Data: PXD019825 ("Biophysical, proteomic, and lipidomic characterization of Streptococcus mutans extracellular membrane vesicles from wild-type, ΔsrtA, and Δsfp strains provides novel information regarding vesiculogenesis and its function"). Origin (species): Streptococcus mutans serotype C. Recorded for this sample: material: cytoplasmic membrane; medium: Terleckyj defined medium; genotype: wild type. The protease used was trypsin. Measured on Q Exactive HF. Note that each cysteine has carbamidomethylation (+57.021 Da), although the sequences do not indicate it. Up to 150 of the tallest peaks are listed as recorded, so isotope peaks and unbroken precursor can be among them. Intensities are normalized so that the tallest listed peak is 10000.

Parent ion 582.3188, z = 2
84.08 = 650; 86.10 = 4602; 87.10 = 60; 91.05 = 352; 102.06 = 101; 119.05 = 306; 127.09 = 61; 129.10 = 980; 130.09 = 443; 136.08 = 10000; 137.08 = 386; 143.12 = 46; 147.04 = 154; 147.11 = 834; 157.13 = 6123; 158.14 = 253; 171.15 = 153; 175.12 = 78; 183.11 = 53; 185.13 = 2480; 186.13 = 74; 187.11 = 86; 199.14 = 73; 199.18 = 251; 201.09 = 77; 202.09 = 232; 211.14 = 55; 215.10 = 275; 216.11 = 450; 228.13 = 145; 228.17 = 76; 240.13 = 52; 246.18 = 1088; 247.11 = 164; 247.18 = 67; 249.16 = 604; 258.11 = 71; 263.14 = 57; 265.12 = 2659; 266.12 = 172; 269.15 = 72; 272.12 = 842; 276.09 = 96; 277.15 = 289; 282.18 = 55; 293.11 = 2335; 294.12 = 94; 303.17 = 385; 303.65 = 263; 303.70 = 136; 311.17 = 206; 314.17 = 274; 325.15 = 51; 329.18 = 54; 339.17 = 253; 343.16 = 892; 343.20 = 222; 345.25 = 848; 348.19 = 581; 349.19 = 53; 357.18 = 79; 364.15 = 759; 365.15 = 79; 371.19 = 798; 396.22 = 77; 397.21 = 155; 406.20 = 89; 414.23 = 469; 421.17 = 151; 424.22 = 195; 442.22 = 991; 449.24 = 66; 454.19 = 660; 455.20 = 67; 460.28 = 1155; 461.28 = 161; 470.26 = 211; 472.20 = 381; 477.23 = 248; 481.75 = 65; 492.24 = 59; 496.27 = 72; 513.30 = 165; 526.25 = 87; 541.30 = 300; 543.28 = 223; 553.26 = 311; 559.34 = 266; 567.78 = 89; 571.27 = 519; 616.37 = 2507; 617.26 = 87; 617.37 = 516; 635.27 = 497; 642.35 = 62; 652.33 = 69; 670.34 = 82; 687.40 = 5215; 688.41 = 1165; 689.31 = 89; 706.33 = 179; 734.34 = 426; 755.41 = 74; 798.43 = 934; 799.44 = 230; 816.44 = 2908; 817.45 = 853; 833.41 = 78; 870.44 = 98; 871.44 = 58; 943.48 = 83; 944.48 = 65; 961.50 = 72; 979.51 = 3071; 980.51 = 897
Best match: ALYEAGVDVVK
P(correct): 99%
Modifications: none | Formula: C53H86N12O17 | Precursor mass error: -0.3 ppm | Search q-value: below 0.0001 | From protein: Inosine-5'-monophosphate dehydrogenase (guaB, A0AAX1K1D5) | Protein positions: 291-301 | Organism: Streptococcus mutans | Precursor neutral mass: 1162.623 Da
Fragment ions: 136.08 (imm(Y)), 157.13 (a2), 687.40 (y7), 86.10 (imm(L/I)), 979.51 (y9), 816.44 (y8), 265.12 (internal YE-CO), 616.37 (y6), 185.13 (b2), 293.11 (internal YE), 688.41 (y7 M+1), 460.28 (y4), 246.18 (y2), 129.10 (y1-H2O), 798.43 (y8-H2O), 980.51 (y9 M+1), 343.16 (internal AGVD), 817.45 (y8 M+1), 345.25 (y3), 272.12 (internal GVD), 147.11 (y1), 371.19 (internal GVDV), 364.15 (internal YEA), 84.08 (imm(K-NH3)), 249.16 (internal LY-CO), 348.19 (b3), 617.37 (y6 M+1), 130.09 (y1-NH3), 137.08 (imm(Y) M+1), 277.15 (internal LY), 215.10 (internal VD), 314.17 (internal VDV), 559.34 (y5), 158.14 (a2 M+1), 477.23 (b4), 799.44 (y8-H2O M+1), 266.12 (internal YE-CO M+1), 461.28 (y4 M+1), 171.15 (internal VV-CO), 421.17 (internal YEAG), 228.13 (internal AGV), 102.06 (imm(E)), 294.12 (internal YE M+1), 406.20 (internal LYE), 187.11 (internal VD-CO), 357.18 (internal EAGV), 365.15 (internal YEA M+1), 201.09 (internal EA), 228.17 (y2-H2O), 186.13 (b2 M+1), 199.14 (internal VV), 961.50 (y9-H2O), 258.11 (internal EAG), 247.18 (y2 M+1), 449.24 (a4), 481.75 (y9-NH3²⁺), 87.10 (imm(L/I) M+1), 349.19 (b3 M+1)